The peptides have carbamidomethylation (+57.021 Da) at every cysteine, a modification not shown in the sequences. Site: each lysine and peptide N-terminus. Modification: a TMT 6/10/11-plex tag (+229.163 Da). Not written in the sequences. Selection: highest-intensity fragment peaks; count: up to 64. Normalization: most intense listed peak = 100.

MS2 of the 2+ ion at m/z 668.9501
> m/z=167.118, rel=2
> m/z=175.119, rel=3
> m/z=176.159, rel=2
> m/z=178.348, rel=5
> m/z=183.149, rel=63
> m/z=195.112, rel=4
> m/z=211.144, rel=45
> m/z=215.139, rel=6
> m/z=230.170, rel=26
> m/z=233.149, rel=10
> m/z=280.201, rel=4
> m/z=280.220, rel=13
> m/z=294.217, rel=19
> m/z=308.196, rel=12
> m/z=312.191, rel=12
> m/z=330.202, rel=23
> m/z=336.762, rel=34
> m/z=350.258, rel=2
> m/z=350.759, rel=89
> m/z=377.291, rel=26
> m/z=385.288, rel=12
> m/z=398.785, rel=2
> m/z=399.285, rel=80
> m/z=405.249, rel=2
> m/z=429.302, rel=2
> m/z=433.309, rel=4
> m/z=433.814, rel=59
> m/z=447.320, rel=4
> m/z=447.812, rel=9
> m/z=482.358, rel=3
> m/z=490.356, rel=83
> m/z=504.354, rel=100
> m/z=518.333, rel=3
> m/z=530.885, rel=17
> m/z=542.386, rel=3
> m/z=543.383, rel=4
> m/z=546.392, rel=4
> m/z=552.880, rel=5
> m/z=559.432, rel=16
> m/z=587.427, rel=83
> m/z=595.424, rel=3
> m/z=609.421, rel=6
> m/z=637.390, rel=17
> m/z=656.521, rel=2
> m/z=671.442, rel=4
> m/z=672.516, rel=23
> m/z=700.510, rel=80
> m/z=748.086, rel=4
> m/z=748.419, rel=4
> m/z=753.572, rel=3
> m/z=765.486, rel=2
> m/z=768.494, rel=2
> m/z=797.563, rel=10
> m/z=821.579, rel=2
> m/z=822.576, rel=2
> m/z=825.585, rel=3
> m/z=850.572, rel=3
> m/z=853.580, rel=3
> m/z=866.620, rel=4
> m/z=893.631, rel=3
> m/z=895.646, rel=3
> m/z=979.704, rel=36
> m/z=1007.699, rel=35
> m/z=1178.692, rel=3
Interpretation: KLPPLPLT, probability 0.99
Calculated monoisotopic mass: 1335.8896 Da | Precursor error: -2.9 ppm | Cleavages seen: 7 of 7 | Stretches of unproven order: none
Ions assigned:
mz,ion
233.149,y2+ +LT
330.202,y3+ +P
637.390,y6+ +PPL
587.427,b1+ +K
700.510,b2+ +L
797.563,b3+ +P
447.812,b4++ +P
1007.699,b5+ +L
504.354,b5++
552.880,b6++ +P
609.421,b7++ +L
215.139,y2-H2O+
312.191,y3-H2O+
559.432,a1+
672.516,a2+
979.704,a5+
308.196,int LPP
405.249,int PPLP
518.333,int PPLPL
230.170,tag ion

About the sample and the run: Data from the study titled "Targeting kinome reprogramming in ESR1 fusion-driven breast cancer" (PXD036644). Species in the dataset: Homo sapiens and Mus musculus. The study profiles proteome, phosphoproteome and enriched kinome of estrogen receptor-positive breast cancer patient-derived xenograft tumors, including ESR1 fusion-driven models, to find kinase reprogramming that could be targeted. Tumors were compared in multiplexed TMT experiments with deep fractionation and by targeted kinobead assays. Sample details: material: patient-derived xenograft tumor; clinical group: ER-positive breast cancer; fraction: 04. Peptides were generated by digestion with trypsin. Setup: LTQ Orbitrap, HCD.